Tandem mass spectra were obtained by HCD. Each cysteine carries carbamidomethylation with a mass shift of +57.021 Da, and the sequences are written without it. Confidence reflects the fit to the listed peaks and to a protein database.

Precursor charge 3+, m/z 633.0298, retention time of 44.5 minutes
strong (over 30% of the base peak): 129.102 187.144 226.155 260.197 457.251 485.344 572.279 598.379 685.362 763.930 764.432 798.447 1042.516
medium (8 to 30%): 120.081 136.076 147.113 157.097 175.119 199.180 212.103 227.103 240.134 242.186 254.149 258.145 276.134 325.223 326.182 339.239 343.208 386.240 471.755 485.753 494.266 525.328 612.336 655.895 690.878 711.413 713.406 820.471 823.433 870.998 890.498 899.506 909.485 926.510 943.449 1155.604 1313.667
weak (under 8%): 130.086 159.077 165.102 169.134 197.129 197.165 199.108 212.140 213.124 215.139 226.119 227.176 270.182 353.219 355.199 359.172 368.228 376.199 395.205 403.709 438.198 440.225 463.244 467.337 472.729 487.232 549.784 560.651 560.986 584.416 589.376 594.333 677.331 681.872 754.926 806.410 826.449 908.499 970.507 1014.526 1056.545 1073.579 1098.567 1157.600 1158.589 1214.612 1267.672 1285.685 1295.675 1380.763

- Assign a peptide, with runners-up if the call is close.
  - VGTITDDVRVQEVPKLK	99%

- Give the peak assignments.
  y1 at 147.113; y2 at 260.197; y4 at 485.344; y5 at 584.416; y10++ at 598.379; y11++ at 655.895; y12++ at 713.406; y13++ at 763.930; y14++ at 820.471; y15++ at 870.998; y16++ at 899.506; b2 at 157.097; b3 at 258.145; b12 at 1313.667; y1-NH3 at 130.086; y2-H2O at 242.186; y4-H2O at 467.337; y10-H2O++ at 589.376; y13-H2O++ at 754.926; y16-H2O++ at 890.498; b3-H2O at 240.134; b4-H2O at 353.219; a2 at 129.102; VPK internal at 325.223; PKL internal at 339.239; y13++ isotope at 764.432

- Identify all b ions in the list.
  b2, b3 and b12.

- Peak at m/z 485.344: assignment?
  m/z 485.344 is labelled y4, which refers to the last 4 residues (PKLK), charge 1+.

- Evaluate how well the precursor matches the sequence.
  From the calculated m/z, 633.0300, an error of -0.2 ppm follows.

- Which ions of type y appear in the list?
  y1, y2, y4, y5, y10, y11, y12, y13, y14, y15 and y16.